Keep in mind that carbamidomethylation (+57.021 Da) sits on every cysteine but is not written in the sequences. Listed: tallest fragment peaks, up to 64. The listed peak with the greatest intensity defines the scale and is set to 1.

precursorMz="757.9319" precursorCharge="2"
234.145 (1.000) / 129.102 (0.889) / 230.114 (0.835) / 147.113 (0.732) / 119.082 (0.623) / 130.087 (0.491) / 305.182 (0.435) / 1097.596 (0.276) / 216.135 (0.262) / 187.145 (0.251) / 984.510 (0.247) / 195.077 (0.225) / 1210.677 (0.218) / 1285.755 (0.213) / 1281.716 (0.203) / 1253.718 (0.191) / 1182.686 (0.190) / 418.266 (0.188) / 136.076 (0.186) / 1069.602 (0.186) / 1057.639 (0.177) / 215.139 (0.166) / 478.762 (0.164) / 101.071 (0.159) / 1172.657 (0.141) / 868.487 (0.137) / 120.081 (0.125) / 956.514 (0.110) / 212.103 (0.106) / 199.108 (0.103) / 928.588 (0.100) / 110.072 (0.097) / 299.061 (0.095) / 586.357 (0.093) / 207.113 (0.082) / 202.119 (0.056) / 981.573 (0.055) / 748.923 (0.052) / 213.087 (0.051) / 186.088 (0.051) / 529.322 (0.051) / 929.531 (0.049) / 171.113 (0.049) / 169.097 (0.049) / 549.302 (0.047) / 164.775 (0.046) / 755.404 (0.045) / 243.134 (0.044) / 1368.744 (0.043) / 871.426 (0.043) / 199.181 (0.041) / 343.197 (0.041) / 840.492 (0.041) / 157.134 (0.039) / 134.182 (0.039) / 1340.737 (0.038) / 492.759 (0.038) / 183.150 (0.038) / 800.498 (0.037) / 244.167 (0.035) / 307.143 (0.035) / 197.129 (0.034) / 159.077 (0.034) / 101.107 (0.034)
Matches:
#1 TQLDEARGLLLASK	99%
Elemental formula: C65H115N19O22
Error: +1.9 ppm
Matched intensity: 72%
Bond coverage: 10 of 13
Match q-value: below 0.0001
Precursor neutral mass: 1513.849 Da
Order taken from the database: T1-Q2, A6-G8
Peak identities: 147.113 [y1 +K]; 234.145 [y2 +S]; 305.182 [y3 +A]; 418.266 [y4 +L]; 928.588 [y9]; 1057.639 [y10 +E]; 529.322 [y10(2+)]; 1172.657 [y11 +D]; 1285.755 [y12 +L]; 230.114 [b2 +TQ]; 343.197 [b3 +L]; 871.426 [b8]; 984.510 [b9 +L]; 492.759 [b9(2+)]; 1097.596 [b10 +L]; 549.302 [b10(2+)]; 1210.677 [b11 +L]; 1281.716 [b12 +A]; 1368.744 [b13 +S]; 129.102 [y1-H2O]; 130.087 [y1-NH3]; 216.135 [y2-H2O]; 212.103 [b2-H2O]; 213.087 [b2-NH3]; 202.119 [a2]; 956.514 [a9]; 1069.602 [a10]; 1182.686 [a11]; 1253.718 [a12]; 748.923 [parent-H2O(2+)]; 159.077 [int. AS]; 171.113 [int. GL]; 101.071 [Imm-Q]; 101.107 [Imm-K]

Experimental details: Organism(s): Mus musculus. Conditions of this sample: fraction: SAX fraction pH 11. Cleavage enzyme: trypsin. Fragmentation: HCD.